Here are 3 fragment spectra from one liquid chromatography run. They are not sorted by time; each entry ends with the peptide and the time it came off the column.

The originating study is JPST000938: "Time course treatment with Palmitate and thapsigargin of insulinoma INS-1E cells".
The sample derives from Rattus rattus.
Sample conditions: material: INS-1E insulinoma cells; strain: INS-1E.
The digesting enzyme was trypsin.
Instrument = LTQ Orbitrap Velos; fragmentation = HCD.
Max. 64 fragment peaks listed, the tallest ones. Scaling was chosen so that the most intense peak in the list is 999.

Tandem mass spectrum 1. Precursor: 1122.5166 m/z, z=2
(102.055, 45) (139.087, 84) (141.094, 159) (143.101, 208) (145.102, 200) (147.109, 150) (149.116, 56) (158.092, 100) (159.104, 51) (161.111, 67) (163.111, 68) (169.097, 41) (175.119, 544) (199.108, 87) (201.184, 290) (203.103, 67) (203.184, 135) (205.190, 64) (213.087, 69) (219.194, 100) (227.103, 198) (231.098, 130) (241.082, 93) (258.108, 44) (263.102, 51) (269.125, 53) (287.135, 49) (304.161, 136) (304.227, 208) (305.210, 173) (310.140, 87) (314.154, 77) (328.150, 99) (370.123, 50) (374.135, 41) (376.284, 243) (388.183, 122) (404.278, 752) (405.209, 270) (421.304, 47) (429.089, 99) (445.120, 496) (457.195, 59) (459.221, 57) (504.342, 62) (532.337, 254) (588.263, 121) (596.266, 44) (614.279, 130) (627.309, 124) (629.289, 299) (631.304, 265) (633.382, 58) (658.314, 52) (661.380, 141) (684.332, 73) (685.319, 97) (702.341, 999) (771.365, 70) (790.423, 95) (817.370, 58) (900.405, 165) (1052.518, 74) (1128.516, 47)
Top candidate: [iTRAQ8plex]-VQEEFDIDM[Oxidation]DAPETER
Probability correct: 99%
Identified fragments:
imm E	102.055
y1-NH3	158.092
AP internal	169.097
y1	175.119
PE-CO internal	199.108
ET-CO internal	203.103
ET-H2O internal	213.087
PE internal	227.103
ET internal	231.098
QE internal	258.108
FD internal	263.102
y2-NH3	287.135
y2	304.161
intact tag	305.210
PET-H2O internal	310.140
PET internal	328.150
a1	376.284
y3-NH3	388.183
b1	404.278
y3	405.209
PETE internal	457.195
a2	504.342
b2	532.337
y5-NH3	614.279
y5	631.304
a3	633.382
b3	661.380
y6-H2O	684.332
y6-NH3	685.319
y6	702.341
b4	790.423
y7	817.370
y8-CH4SO	900.405
b6	1052.518
y10-CH4SO	1128.516
Recorded at 40.3 min

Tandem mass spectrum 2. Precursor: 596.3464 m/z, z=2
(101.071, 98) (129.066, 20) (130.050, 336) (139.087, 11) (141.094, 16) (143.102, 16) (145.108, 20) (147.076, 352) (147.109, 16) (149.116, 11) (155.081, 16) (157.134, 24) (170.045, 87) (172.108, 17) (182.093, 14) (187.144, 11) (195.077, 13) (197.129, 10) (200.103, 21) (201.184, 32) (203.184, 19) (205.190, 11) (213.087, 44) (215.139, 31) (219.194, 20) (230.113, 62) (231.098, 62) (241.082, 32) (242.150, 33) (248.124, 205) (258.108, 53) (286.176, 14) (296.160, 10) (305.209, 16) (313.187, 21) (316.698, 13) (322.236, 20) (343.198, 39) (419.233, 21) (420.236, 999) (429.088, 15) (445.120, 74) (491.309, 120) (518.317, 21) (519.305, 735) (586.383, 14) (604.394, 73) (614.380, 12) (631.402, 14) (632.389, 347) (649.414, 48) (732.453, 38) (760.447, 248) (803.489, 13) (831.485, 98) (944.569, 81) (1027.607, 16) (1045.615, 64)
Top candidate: [iTRAQ8plex]-DVIQALTQ
Probability correct: 99%
Identified fragments:
imm Q	101.071
y1-H2O	129.066
y1-NH3	130.050
y1	147.076
QA-CO internal	172.108
LT-CO internal	187.144
LT-H2O internal	197.129
QA internal	200.103
LT internal	215.139
y2-H2O	230.113
y2-NH3	231.098
IQ internal	242.150
y2	248.124
ALT internal	286.176
intact tag	305.209
IQA internal	313.187
y3-H2O	343.198
b1	420.236
a2	491.309
b2	519.305
a3	604.394
b3-H2O	614.380
b3	632.389
a4	732.453
b4	760.447
a5	803.489
b5	831.485
b6	944.569
b7-H2O	1027.607
b7	1045.615
Recorded at 44.9 min

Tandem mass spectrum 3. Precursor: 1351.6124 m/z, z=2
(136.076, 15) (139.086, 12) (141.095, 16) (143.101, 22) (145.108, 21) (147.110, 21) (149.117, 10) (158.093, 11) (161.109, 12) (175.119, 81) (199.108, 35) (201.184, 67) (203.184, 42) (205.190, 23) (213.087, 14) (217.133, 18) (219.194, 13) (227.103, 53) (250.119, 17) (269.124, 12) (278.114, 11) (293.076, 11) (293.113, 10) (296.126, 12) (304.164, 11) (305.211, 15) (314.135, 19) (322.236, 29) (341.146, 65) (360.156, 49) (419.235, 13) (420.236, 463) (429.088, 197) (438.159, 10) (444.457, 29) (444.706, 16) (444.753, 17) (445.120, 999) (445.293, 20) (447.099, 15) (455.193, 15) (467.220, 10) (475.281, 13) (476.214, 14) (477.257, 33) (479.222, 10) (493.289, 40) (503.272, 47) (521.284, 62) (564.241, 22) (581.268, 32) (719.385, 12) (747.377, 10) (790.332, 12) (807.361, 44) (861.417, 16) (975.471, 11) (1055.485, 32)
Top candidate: [iTRAQ8plex]-DTPENNPDTPFDFTPENYER
Probability correct: 99%
Identified fragments:
imm Y	136.076
y1-NH3	158.093
y1	175.119
PDT-H2O internal	296.126
y2	304.164
intact tag	305.211
PDT internal	314.135
PEN internal	341.146
PFD internal	360.156
b1	420.236
PENN internal	455.193
y3	467.220
a2	493.289
b2-H2O	503.272
b2	521.284
y4-NH3	564.241
y4	581.268
a4	719.385
b4	747.377
y6-NH3	790.332
y6	807.361
b5	861.417
b6	975.471
y8	1055.485
Recorded at 43.9 min